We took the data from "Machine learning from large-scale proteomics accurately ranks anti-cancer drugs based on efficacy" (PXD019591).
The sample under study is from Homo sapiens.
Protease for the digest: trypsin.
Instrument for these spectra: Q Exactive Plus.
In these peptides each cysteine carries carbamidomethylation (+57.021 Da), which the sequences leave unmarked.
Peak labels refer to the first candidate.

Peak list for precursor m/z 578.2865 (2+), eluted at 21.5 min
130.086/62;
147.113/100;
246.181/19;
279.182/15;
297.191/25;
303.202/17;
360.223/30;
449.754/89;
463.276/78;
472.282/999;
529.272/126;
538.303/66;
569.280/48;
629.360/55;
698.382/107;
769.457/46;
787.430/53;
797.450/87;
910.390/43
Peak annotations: y1 147.11, y2 246.18, b4 472.28, b8 910.39, y1-NH3 130.09
First choice: LEKTDGS(ph)VVK 35%; KCLVT(ph)GGNVK 25%; LEKT(ph)DGSVVK 10%
Observed mass: 1154.558 Da